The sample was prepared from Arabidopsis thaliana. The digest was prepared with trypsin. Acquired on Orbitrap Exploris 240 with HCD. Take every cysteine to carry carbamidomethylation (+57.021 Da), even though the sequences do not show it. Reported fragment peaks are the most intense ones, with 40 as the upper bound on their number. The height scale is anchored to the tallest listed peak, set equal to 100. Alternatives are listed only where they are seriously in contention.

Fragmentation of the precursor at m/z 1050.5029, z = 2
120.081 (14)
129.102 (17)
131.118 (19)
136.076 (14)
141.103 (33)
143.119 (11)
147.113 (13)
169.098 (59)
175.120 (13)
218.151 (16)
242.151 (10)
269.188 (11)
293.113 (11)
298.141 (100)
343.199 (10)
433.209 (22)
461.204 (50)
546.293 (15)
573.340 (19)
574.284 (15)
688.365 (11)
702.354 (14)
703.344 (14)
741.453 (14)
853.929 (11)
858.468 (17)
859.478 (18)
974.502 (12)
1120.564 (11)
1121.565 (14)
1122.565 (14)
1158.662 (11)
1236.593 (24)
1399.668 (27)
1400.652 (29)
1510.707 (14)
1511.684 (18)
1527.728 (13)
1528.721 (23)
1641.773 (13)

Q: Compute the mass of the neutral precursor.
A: That works out to 2098.991 Da: (m/z − 1.00728) × 2.

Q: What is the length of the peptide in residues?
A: 18 residues.

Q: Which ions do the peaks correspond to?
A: 147.11 y1 +K; 218.15 y2 +A; 573.34 y5 +QNL; 688.37 y6 +D; 858.47 y8 +GL; 1120.56 y10 +FD; 169.10 b2 +PA; 298.14 b3 +E; 461.20 b4 +Y; 574.28 b5 +L; 702.35 b6 +Q; 129.10 y1-H2O; 141.10 a2; 433.21 a4; 546.29 a5; 242.15 internal LQ; 293.11 internal EY; 120.08 immonium F; 136.08 immonium Y; 859.48 y8 M+1; 1121.57 y10 M+1; 1122.57 y10 M+2

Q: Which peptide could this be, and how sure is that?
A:
- PAEYLQYDFDGLDQNLAK: 0.99

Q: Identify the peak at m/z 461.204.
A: m/z 461.204, ion b4, the first 4 residues (PAEY), charge 1+.

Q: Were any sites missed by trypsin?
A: No, none.

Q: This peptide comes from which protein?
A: Chlorophyll a-b binding protein CP29.3, chloroplastic (LHCB4.3, Q9S7W1), residues 87 to 104 (shared; other genes: 2).

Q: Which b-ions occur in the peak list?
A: b2, b3, b4, b5 and b6.